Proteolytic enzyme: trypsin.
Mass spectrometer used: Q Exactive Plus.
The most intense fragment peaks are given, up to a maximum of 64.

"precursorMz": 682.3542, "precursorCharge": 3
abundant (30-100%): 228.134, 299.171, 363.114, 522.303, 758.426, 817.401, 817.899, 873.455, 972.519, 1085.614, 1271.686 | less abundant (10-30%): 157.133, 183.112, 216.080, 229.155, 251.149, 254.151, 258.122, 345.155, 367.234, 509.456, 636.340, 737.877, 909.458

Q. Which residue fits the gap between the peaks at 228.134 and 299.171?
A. The two peaks differ by 71.037; this matches alanine (A), residue mass 71.037.

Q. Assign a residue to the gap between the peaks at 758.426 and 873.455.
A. Measured gap 115.029 versus residue mass 115.027: a match to aspartate (D).

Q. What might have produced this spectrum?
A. LNALC(cam)MAWLVDHVYAIR 99%

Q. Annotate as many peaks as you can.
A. 228.134 -> b(2); 258.122 -> internal-AW; 299.171 -> b(3); 345.155 -> internal-ALC(cam); 363.114 -> internal-C(cam)MA; 522.303 -> y(4); 636.340 -> y(10)^2; 758.426 -> y(6); 817.401 -> y(13)^2; 817.899 -> y(13)^2 isotope; 873.455 -> y(7); 909.458 -> y(15)^2; 972.519 -> y(8); 1085.614 -> y(9); 1271.686 -> y(10)

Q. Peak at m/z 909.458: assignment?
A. m/z 909.458 is assigned as y(15)^2, that is, the last 15 residues (ALCMAWLVDHVYAIR), charge 2+.

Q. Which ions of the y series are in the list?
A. y4, y6, y7, y8, y9, y10, y13 and y15.

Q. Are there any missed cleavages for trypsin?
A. Count: 0.

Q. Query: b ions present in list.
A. b2 and b3.